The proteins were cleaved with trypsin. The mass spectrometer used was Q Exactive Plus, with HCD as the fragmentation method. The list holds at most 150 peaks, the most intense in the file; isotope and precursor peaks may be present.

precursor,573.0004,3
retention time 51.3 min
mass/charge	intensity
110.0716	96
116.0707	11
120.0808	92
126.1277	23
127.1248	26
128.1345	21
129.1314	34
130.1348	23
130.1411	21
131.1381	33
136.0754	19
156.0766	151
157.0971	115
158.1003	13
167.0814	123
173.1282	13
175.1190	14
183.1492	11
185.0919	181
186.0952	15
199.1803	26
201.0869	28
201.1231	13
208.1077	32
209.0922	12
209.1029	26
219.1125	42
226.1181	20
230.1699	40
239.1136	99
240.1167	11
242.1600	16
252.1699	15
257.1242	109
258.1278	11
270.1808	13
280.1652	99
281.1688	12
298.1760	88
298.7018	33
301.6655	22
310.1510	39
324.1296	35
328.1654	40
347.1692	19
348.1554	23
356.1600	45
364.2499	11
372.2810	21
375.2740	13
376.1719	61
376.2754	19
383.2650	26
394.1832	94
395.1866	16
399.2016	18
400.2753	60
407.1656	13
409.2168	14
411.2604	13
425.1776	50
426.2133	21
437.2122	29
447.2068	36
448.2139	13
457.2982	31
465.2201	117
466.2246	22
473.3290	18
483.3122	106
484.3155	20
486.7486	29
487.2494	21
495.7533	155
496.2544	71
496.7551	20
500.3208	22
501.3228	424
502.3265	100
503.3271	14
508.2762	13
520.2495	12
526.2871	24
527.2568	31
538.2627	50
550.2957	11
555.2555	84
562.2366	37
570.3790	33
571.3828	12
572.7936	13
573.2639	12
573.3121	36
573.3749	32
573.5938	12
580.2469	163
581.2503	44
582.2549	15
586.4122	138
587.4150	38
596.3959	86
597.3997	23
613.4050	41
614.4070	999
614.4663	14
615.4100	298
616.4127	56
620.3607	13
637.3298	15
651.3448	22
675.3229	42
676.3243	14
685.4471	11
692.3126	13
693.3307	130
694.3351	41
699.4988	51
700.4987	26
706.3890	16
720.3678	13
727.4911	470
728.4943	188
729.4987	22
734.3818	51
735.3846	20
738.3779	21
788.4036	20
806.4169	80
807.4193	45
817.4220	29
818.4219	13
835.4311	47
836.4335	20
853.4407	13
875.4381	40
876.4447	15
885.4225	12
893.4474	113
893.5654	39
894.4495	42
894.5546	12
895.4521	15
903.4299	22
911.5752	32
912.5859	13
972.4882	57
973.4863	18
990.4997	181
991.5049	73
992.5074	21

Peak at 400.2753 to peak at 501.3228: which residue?
Gap of 101.0475 observed, consistent with residue mass 101.0477 for threonine (T).

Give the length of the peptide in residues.
14 residues in total.

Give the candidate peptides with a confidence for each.
(+229.16)-GLTLLPSLIDAHTH (0.99)

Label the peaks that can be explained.
156.0766	y1
257.1242	y2
394.1832	y3
465.2201	y4
580.2469	y5
693.3307	y6
347.1692	y6²⁺
806.4169	y7
893.4474	y8
990.4997	y9
495.7533	y9²⁺
400.2753	b2
501.3228	b3
614.4070	b4
727.4911	b5
911.5752	b7
239.1136	y2-H2O
376.1719	y3-H2O
447.2068	y4-H2O
562.2366	y5-H2O
675.3229	y6-H2O
788.4036	y7-H2O
875.4381	y8-H2O
972.4882	y9-H2O
486.7486	y9-H2O²⁺
483.3122	b3-H2O
596.3959	b4-H2O
893.5654	b7-H2O
372.2810	a2
473.3290	a3
586.4122	a4
699.4988	a5
157.0971	PS-CO internal
167.0814	PS-H2O internal
173.1282	SL-CO internal
185.0919	PS internal
201.1231	SL internal
209.1029	AH internal
280.1652	LPS-H2O internal
298.1760	LPS internal
310.1510	AHT internal
324.1296	DAH internal
411.2604	LLPS internal
425.1776	DAHT internal
437.2122	IDAH internal
526.2871	PSLID internal
110.0716	imm. H
230.1699	whole tag
126.1277	tag reporter
127.1248	tag reporter
128.1345	tag reporter
129.1314	tag reporter
130.1348	tag reporter
130.1411	tag reporter
131.1381	tag reporter
158.1003	PS-CO internal isotope
186.0952	PS internal isotope
240.1167	y2-H2O isotope
258.1278	y2 isotope
281.1688	LPS-H2O internal isotope
395.1866	y3 isotope
448.2139	y4-H2O isotope
466.2246	y4 isotope
484.3155	b3-H2O isotope
487.2494	y9-H2O²⁺ isotope
496.2544	y9²⁺ isotope
496.7551	y9²⁺ 2nd isotope
502.3265	b3 isotope
503.3271	b3 2nd isotope
581.2503	y5 isotope
582.2549	y5 2nd isotope
587.4150	a4 isotope
597.3997	b4-H2O isotope
615.4100	b4 isotope
616.4127	b4 2nd isotope
676.3243	y6-H2O isotope
694.3351	y6 isotope
700.4987	a5 isotope
728.4943	b5 isotope
729.4987	b5 2nd isotope
807.4193	y7 isotope
876.4447	y8-H2O isotope
894.4495	y8 isotope
895.4521	y8 2nd isotope
912.5859	b7 isotope
973.4863	y9-H2O isotope
991.5049	y9 isotope
992.5074	y9 2nd isotope

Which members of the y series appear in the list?
y1, y2, y3, y4, y5, y6, y7, y8 and y9.

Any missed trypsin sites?
Count: 0.